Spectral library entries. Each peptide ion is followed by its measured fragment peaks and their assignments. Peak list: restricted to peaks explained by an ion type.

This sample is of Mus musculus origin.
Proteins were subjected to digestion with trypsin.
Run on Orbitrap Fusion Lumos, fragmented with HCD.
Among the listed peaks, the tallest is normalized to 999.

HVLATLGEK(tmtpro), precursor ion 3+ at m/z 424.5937
102.055, 156 <imm(E)>
110.071, 297 <imm(H)>
159.077, 145 <int(GE-CO)>
187.071, 123 <int(GE)>
209.140, 454 <a2>
226.164, 72 <y1++>
237.135, 587 <b2>
281.680, 135 <y2-H2O++>
305.215, 254 <intact tag>
332.208, 230 <b3-H2O>
350.219, 200 <b3>
421.256, 185 <b4>
451.320, 999 <y1>
494.309, 60 <a5>
504.293, 424 <b5-H2O>
522.304, 252 <b5>
562.353, 75 <y2-H2O>
563.343, 75 <y2-NH3>
580.364, 126 <y2>
637.385, 347 <y3>
Conf.: firm

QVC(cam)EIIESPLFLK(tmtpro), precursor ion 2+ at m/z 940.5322
200.139, 191 <a2>
210.124, 127 <b2-H2O>
211.144, 120 <int(PL)>
228.134, 179 <b2>
290.080, 854 <int(C(cam)E)>
305.215, 109 <intact tag>
358.213, 145 <int(PLF)>
370.155, 110 <b3-H2O>
371.139, 471 <b3-NH3>
388.165, 114 <b3>
389.148, 106 <int(VC(cam)E)>
403.165, 470 <int(C(cam)EI)>
451.320, 999 <y1>
499.198, 421 <b4-H2O>
500.180, 433 <b4-NH3>
517.208, 323 <b4>
564.404, 615 <y2>
612.281, 152 <b5-H2O>
613.265, 107 <b5-NH3>
630.295, 106 <b5>
711.473, 552 <y3>
921.610, 826 <y5>
1008.642, 374 <y6>
1137.683, 305 <y7>
1250.767, 225 <y8>
Conf.: firm

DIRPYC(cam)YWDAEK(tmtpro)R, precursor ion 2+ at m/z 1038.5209
157.108, 37 <y1-H2O>
175.119, 137 <y1>
201.123, 81 <a2>
261.125, 39 <int(PY)>
385.221, 142 <b3>
421.155, 63 <int(PYC(cam))>
607.423, 274 <y2>
790.479, 41 <y4-NH3>
807.503, 374 <y4>
846.414, 96 <y10++>
924.463, 58 <y11++>
972.009, 46 <y12-H2O++>
972.492, 226 <y12-NH3++>
981.006, 999 <y12++>
1029.519, 44 <p-H2O++>
1030.006, 254 <p-NH3++>
1154.513, 143 <b8>
1269.534, 257 <b9>
1469.614, 71 <b11>
1691.818, 212 <y10>
Conf.: firm

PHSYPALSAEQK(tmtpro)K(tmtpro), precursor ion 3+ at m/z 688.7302
110.071, 170 <imm(H)>
169.097, 57 <int(PA)>
207.124, 131 <a2>
225.099, 108 <int(HS)>
235.119, 999 <b2>
304.141, 80 <b3-H2O>
305.215, 78 <intact tag>
322.152, 139 <b3>
451.321, 245 <y1>
467.206, 79 <b4-H2O>
506.346, 56 <y3++>
606.388, 69 <y5++>
649.900, 197 <y6++>
706.444, 83 <y7++>
790.488, 754 <y9++>
872.025, 115 <y10++>
906.525, 74 <y11-H2O++>
915.534, 196 <y11++>
Conf.: firm